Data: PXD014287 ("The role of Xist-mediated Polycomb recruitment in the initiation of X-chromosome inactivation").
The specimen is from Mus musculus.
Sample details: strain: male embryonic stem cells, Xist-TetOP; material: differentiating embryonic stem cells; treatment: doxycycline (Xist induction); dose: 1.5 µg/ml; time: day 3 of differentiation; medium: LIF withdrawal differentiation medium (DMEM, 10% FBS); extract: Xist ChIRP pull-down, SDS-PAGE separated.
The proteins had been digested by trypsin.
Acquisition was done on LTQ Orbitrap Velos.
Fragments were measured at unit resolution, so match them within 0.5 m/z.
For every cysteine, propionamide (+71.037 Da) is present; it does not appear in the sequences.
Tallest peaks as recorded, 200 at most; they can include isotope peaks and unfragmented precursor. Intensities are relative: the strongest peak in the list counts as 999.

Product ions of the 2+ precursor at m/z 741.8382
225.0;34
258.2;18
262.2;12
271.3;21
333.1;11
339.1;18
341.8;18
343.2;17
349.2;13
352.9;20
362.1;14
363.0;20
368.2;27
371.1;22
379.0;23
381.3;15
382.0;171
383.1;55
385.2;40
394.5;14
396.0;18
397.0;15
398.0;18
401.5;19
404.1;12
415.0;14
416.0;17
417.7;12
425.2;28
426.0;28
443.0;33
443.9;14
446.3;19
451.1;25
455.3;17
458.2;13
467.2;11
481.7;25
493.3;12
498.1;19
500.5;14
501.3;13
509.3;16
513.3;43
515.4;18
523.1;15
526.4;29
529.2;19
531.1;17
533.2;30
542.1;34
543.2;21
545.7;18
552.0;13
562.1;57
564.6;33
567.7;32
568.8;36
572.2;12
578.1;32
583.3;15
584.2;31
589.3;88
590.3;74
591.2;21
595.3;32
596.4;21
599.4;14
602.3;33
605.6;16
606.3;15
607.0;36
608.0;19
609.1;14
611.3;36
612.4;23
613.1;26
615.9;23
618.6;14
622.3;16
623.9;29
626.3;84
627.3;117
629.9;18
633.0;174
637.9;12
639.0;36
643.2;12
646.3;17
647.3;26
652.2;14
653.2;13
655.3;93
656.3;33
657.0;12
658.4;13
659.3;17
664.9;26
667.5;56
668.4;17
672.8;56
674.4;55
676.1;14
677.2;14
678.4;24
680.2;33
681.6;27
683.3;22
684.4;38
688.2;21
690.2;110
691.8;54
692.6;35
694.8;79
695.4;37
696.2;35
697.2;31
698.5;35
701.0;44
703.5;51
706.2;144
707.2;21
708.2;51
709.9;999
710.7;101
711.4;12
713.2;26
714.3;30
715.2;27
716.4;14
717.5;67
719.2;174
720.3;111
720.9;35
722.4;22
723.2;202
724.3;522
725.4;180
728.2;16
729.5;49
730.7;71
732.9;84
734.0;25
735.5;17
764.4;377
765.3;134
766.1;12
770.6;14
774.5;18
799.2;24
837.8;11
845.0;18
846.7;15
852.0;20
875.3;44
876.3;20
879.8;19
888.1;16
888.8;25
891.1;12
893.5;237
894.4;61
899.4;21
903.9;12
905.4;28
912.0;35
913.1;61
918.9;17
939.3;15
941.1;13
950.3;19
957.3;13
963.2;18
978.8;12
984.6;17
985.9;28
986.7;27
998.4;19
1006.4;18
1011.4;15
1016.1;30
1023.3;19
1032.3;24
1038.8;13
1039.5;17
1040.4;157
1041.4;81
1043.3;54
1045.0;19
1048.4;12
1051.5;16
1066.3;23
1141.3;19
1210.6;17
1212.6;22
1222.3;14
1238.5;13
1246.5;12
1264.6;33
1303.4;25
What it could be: {"AM(ox)SHFEPSEYIR": "almost certain, 99%"}
Monoisotopic mass: 1481.6609 Da; Precursor error: +0.6 ppm; Matched intensity: 21%; Cleavages seen: 6 of 11; Source protein: Aconitate hydratase, mitochondrial (Aco2, Q99KI0); Protein's organism: Mus musculus
Fragment annotation: 764.4 y6, 893.5 y7, 1040.4 y8, 1264.6 y10, 633.0 y10++, 706.2 y11++, 719.2 b6, 1032.3 b9, 425.2 b4-H2O, 589.3 y9++ or b10-H2O++, 732.9 prec-H2O++, 765.3 y6 iso1, 894.4 y7 iso1, 1041.4 y8 iso1